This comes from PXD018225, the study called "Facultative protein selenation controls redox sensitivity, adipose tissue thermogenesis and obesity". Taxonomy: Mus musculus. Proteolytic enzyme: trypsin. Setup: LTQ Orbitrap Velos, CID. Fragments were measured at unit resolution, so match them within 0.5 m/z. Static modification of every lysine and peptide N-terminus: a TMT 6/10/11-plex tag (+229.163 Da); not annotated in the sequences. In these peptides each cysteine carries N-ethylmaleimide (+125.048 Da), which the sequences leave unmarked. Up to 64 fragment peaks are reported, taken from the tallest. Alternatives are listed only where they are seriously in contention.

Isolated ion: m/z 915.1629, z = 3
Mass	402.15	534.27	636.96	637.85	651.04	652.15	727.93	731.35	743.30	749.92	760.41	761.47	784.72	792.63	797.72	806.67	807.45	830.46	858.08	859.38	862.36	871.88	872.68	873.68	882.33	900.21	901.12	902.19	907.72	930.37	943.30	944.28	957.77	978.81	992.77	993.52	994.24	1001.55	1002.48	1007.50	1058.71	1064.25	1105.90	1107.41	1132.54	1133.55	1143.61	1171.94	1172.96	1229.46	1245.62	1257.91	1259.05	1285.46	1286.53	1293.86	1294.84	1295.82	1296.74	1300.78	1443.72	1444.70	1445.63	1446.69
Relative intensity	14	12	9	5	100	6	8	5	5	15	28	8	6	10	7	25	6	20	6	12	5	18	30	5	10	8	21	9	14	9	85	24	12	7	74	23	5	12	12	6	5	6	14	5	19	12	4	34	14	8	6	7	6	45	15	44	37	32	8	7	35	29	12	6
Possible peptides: {"GDCTVLKPTLMAAVPEIMDR": "almost certain"}
PTMs: only the fixed ones; Precursor error: +5.3 ppm; Backbone bonds with an ion: 14 of 19; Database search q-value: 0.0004; Precursor neutral mass: 2742.467 Da; Order taken from the database: C3-T4, P8-T9, P15-E16, I17-D19
Interpreted peaks: y4 = 534.27, y6 = 760.41, y7 = 859.38, y8 = 930.37, y9 = 1001.55, y10 = 1132.54, y11 = 1245.62, y13 = 1443.72, y14²⁺ = 901.12, y15²⁺ = 957.77, y18²⁺ = 1171.94, y19²⁺ = 1229.46, b2 = 402.15, b4 = 731.35, b5 = 830.46, b7 = 1300.78, b7²⁺ = 651.04, b9²⁺ = 749.92, b10²⁺ = 806.67, b11²⁺ = 871.88, b12²⁺ = 907.72, b14²⁺ = 992.77, b16²⁺ = 1105.90, b19²⁺ = 1285.46, y6-NH3 = 743.30, b13²⁺ or b6 = 943.30, y6 isotope = 761.47, y10 isotope = 1133.55, y13 isotope = 1444.70